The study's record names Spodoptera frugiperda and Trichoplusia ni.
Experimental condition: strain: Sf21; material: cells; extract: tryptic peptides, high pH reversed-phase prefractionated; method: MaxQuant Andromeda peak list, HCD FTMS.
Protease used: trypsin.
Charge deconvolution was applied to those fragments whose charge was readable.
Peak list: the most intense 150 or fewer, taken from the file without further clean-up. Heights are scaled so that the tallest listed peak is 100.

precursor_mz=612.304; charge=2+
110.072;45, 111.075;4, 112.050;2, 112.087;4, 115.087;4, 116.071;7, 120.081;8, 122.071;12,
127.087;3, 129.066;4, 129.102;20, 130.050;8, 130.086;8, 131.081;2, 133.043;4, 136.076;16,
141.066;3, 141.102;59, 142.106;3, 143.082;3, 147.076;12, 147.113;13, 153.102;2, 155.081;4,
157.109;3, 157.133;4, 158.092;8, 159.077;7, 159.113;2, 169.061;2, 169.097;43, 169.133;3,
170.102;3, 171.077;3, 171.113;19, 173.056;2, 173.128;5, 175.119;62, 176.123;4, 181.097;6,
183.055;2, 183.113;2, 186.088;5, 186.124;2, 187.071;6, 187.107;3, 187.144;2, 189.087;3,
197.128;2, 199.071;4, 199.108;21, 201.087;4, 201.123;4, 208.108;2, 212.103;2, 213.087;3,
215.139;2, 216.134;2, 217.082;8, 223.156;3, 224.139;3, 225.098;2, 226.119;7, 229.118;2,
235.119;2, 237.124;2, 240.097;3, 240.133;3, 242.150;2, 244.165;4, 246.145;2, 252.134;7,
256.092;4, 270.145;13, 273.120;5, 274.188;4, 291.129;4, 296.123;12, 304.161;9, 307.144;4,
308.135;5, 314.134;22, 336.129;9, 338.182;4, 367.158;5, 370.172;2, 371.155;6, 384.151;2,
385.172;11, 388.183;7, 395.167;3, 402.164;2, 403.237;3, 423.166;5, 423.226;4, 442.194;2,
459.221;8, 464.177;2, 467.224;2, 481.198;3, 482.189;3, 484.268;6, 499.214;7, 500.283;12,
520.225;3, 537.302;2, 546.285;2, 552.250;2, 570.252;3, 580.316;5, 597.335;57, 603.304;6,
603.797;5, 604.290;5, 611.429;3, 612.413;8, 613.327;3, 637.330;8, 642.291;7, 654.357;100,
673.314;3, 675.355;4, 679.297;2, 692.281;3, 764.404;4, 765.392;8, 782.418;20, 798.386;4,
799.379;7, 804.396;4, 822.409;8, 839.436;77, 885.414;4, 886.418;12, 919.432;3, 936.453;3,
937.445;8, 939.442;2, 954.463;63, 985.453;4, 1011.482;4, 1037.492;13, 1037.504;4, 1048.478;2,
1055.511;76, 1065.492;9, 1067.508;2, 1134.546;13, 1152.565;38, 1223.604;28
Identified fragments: imm R-NH3 (112.087), int(GP-CO) (127.087), a2 (141.102), a2 iso1 (142.106), int(GP) (155.081), y1-H2O (157.109), y1-NH3 (158.092), b2 (169.097), int(PV-CO) (169.133), b2 iso1 (170.102), int(PT-CO) (171.113), int(N(deam)G) (173.056), y1 (175.119), y1 iso1 (176.123), int(PT-H2O) (181.097), int(GQ) (186.088), int(TN(deam)-CO) (189.087), int(PV) (197.128), int(TN(deam)-H2O) (199.071), int(PT) (199.108), int(VE-CO) (201.123), int(TN(deam)) (217.082), int(VE) (229.118), a3 (242.150), b3-H2O (252.134), b3 (270.145), int(PTN(deam)-H2O) (296.123), y2 (304.161), int(PTN(deam)) (314.134), b4-H2O (367.158), int(PTN(deam)G) (371.155), b4 (385.172), int(TN(deam)GQ) (402.164), int(PPVE) (423.226), b5 (442.194), int(PTN(deam)GQ) (499.214), y4 (500.283), b6 (570.252), y5 (597.335), prec-H2O++ (603.304), prec-NH3++ (603.797), y6-NH3 (637.330), y6 (654.357), y7-H2O (764.404), y7-NH3 (765.392), y7 (782.418), y8-NH3 (822.409), y8 (839.436), y9-H2O (936.453), y9-NH3 (937.445), y9 (954.463), y10-H2O (1037.504), y10 (1055.511), y11-H2O (1134.546), y11 (1152.565), prec (1223.604)
Peptide call: APTN(deam)GQGPPVER
How sure: 99%
Share of listed intensity explained: 66% | Cleavages seen: 10 of 11 | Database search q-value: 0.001 | Neutral mass: 1222.593 Da | Order taken from the database: P9-V10